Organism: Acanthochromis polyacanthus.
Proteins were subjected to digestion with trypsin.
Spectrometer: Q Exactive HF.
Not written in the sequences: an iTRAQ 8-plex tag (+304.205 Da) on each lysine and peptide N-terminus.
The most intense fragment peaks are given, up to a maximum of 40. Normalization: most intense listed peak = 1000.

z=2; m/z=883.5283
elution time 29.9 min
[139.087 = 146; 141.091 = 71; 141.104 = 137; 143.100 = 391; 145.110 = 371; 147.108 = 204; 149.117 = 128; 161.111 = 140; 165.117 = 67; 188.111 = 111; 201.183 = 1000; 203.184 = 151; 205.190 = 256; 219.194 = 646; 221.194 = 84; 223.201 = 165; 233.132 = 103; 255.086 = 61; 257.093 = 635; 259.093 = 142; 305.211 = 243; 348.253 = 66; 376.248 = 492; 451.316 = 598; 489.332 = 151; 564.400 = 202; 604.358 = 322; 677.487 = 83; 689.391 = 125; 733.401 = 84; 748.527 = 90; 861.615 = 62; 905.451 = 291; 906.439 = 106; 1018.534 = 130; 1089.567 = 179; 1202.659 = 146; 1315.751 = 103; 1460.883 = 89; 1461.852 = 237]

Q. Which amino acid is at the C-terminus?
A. Lysine, written K.

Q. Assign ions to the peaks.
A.
  451.316 y1 +K
  564.400 y2 +L
  677.487 y3 +L
  748.527 y4 +A
  861.615 y5 +I
  376.248 b1 +A
  489.332 b2 +L
  604.358 b3 +D
  733.401 b4 +E
  905.451 b6 +GD
  1018.534 b7 +I
  1089.567 b8 +A
  1202.659 b9 +L
  1315.751 b10 +L
  348.253 a1
  305.211 whole tag

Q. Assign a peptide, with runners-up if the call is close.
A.
#1 ALDEGDIALLK: 99%

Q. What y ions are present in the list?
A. y1, y2, y3, y4 and y5.

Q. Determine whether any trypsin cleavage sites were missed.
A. None were missed.